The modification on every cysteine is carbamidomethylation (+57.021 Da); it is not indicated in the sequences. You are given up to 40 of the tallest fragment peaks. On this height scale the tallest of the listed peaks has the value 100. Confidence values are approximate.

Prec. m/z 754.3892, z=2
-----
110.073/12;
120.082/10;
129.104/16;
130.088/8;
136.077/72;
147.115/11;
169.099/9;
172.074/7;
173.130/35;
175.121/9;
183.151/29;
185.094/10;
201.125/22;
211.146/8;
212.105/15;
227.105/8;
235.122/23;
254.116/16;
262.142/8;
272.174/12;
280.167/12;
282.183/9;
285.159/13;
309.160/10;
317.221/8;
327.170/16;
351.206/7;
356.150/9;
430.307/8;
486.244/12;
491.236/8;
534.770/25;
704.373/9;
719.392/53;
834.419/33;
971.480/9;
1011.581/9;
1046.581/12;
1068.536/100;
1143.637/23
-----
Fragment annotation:
- 110.073: immonium H
- 136.077: immonium Y
- 169.099: int(AP)
- 172.074: int(GN)
- 175.121: y1
- 183.151: int(PI-CO)
- 211.146: int(PI)
- 212.105: b3-H2O
- 235.122: int(PH)
- 272.174: y2
- 282.183: int(API)
- 285.159: int(GNL)
- 309.160: b4-H2O
- 327.170: b4
- 486.244: y8++
- 534.770: y9++
- 719.392: y6
- 834.419: y7
- 971.480: y8
- 1068.536: y9
First choice: ASAPIPHDGNLYPR 0.90
Chemical formula: C67H102N20O20
Theoretical neutral mass: 1506.7579 Da
Share of listed intensity explained: 66%
Bonds covered: 7 of 13
Organism: Homo sapiens

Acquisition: The sample was prepared from Homo sapiens. The spectra were recorded with HCD fragmentation.